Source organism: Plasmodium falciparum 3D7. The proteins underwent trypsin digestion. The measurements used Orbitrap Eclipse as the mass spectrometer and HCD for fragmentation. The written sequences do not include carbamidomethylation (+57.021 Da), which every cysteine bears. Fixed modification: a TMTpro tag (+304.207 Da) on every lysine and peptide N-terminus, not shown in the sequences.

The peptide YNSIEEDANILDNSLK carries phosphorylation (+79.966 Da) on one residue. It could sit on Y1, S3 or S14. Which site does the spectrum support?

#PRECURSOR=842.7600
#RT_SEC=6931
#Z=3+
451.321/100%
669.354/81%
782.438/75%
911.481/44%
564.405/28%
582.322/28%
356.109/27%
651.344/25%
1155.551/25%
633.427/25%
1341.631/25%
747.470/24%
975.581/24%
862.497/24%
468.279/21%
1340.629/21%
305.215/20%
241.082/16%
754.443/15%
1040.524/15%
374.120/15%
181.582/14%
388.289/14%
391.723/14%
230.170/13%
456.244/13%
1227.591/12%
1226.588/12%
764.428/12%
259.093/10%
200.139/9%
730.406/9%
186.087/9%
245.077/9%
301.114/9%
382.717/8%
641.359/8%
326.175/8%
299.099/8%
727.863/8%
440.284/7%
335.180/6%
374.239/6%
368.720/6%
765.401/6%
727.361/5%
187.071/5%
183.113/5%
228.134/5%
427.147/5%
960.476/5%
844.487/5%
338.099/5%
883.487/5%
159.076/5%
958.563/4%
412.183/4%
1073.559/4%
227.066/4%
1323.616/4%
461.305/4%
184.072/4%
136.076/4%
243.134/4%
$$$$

The signal assigned to b3 at 669.354, b4 at 782.438 and b5 at 911.481 is compatible with S14 and not with S3. Putting the modification on S14 matches b3 at 669.354, b4 at 782.438 and b5 at 911.481; putting it on Y1 does not. Modification site S14, peptide YNSIEEDANILDNS[Phospho]LK.

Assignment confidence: confident, 99%
Fragment annotation:
mz,ion
451.32,y1
564.41,y2
960.48,y5
1073.56,y6
468.28,b1
582.32,b2
669.35,b3
782.44,b4
911.48,b5
1040.52,b6
1155.55,b7
1226.59,b8
1340.63,b9
633.43,y3-H3PO4
747.47,y4-H3PO4
374.24,y4-H3PO4++
862.50,y5-H3PO4
975.58,y6-H3PO4
651.34,b3-H2O
764.43,b4-H2O
1323.62,b9-NH3
440.28,a1
641.36,a3
754.44,a4
883.49,a5
159.08,internal DA-CO
186.09,internal AN
187.07,internal DA
200.14,internal NI-CO
227.07,internal ED-H2O
228.13,internal NI
241.08,internal EE-H2O
243.13,internal IE
245.08,internal ED
259.09,internal EE
301.11,internal DAN
356.11,internal EED-H2O
374.12,internal EED
456.24,internal NILD
136.08,imm(Y)
305.22,tag ion
1227.59,b8 M+1
1341.63,b9 M+1